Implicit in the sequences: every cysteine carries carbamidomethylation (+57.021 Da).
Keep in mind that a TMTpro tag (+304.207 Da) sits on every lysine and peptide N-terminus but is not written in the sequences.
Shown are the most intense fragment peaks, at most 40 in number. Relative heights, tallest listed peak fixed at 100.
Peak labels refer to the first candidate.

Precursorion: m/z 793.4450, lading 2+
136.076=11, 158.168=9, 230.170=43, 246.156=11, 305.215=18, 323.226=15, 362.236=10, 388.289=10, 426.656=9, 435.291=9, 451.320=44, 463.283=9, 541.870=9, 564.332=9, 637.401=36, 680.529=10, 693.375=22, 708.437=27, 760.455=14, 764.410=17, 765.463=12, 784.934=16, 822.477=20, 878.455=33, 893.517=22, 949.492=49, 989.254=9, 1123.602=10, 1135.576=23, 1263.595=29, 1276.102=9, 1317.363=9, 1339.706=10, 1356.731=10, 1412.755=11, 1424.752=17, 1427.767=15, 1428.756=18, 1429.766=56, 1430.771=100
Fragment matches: 305.215 cleaved tag; 362.236 b1; 435.291 a2; 451.320 y1; 463.283 b2; 564.332 b3; 637.401 y2; 693.375 b4; 708.437 y3; 764.410 b5; 784.934 prec-NH3²⁺; 822.477 y4; 878.455 b6; 893.517 y5; 949.492 b7; 1123.602 y7; 1135.576 b8
Leading candidate: GTTEANAWK [99%]
PTMs: only the fixed ones; Mass error: -0.2 ppm; Protein: Streptavidin (P22629); Location: 137-145; Species: Streptomyces avidinii

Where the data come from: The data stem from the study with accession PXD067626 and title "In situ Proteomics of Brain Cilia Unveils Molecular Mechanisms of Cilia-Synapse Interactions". Source species: Mus musculus. Sample details: extract: streptavidin-enriched biotinylated proteins; fraction: fraction 6. The digest was prepared with trypsin. Fragment ions were generated by HCD.